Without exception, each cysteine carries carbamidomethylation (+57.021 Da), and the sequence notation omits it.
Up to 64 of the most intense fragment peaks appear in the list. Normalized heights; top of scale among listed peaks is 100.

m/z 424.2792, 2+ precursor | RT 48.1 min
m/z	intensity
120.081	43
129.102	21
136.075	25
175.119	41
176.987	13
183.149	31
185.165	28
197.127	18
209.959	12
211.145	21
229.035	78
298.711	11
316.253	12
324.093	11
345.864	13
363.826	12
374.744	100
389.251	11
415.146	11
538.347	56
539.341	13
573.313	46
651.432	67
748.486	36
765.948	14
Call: VPLLHLR
Confidence: 95%
Modifications: none
Formula: C40H70N12O8
Calculated mass: 846.5440 Da
Bonds covered: 4 of 6
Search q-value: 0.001
Taxon: Homo sapiens
Observed mass: 846.544 Da
Fragment matches: 175.119 y_1; 183.149 internal-PL-CO; 197.127 b_2; 211.145 internal-PL; 374.744 y_6++; 538.347 y_4; 651.432 y_5; 748.486 y_6

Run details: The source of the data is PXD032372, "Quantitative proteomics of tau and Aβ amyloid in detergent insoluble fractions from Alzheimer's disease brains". Sample organism: Homo sapiens. The sample: material: frontal cortex; clinical group: Alzheimer's disease. Protease: trypsin. Precursors were fragmented using HCD; instrument: Orbitrap Eclipse.